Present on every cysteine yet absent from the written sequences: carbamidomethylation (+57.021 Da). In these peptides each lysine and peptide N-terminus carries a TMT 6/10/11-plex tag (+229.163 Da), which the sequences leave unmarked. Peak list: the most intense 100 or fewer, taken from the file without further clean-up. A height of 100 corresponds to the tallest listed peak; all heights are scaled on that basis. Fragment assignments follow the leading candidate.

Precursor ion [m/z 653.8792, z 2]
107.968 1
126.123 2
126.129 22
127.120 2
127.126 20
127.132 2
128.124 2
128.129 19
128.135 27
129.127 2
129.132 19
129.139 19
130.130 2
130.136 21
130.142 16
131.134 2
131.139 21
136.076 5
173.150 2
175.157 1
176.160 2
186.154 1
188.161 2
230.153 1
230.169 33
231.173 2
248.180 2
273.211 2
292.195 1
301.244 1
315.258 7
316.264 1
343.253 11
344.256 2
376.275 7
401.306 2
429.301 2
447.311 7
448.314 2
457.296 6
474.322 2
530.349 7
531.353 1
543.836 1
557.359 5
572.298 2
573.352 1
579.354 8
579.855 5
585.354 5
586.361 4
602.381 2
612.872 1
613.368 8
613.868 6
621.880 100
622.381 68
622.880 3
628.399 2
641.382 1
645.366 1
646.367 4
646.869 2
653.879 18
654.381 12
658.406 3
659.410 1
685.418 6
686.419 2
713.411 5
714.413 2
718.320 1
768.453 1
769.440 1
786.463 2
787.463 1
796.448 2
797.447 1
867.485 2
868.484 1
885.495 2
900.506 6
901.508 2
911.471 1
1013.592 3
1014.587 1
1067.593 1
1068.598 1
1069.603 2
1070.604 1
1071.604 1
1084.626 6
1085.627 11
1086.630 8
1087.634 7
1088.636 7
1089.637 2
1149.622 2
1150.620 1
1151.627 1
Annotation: 376.275 = y(1), 447.311 = y(2), 343.253 = b(1), 457.296 = b(2), 585.354 = b(3), 713.411 = b(4), 530.349 = y(3)-CH4SO, 658.406 = y(4)-CH4SO, 786.463 = y(5)-CH4SO, 900.506 = y(6)-CH4SO, 796.448 = b(5)-CH4SO, 867.485 = b(6)-CH4SO, 315.258 = a(1), 429.301 = a(2), 557.359 = a(3), 685.418 = a(4), 621.880 = p-CH4SO++, 645.366 = p-NH3++, 653.879 = p++, 230.169 = tag ion, 126.123 = tag reporter, 126.129 = tag reporter, 127.120 = tag reporter, 127.126 = tag reporter, 127.132 = tag reporter, 128.124 = tag reporter, 128.129 = tag reporter, 128.135 = tag reporter, 129.127 = tag reporter, 129.132 = tag reporter, 129.139 = tag reporter, 130.130 = tag reporter, 130.136 = tag reporter, 130.142 = tag reporter, 131.134 = tag reporter, 131.139 = tag reporter, 231.173 = tag ion M+1, 316.264 = a(1) M+1, 344.256 = b(1) M+1, 448.314 = y(2) M+1, 531.353 = y(3)-CH4SO M+1, 586.361 = b(3) M+1, 622.381 = p-CH4SO++ M+1, 622.880 = p-CH4SO++ M+2, 654.381 = p++ M+1, 659.410 = y(4)-CH4SO M+1, 686.419 = a(4) M+1, 714.413 = b(4) M+1, 787.463 = y(5)-CH4SO M+1, 797.447 = b(5)-CH4SO M+1, 868.484 = b(6)-CH4SO M+1, 901.508 = y(6)-CH4SO M+1
Top candidate: LNQQM[+15.9949]AK (very strong)
Modified residues: oxidation on M5; Chemical formula: C50[13C]8H101N13[15N]2O16S; Monoisotopic mass: 1305.7481 Da; Precursor error: -3.2 ppm; Explained intensity: 80%; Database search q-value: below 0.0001; Observed mass: 1305.744 Da

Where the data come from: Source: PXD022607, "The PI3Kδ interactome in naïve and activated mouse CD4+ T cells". Source species: Mus musculus. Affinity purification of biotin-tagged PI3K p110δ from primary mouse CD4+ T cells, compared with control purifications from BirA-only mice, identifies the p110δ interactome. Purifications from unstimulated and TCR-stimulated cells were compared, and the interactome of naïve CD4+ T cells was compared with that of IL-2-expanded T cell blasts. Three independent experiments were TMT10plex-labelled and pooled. Sample conditions: material: CD4+ T cell blasts; extract: streptavidin affinity purification; mixed: p110δ-AviTag vs control pull-down, unstimulated vs TCR-stimulated. Digestion: trypsin. Which instrument and fragmentation? Q Exactive Plus and HCD.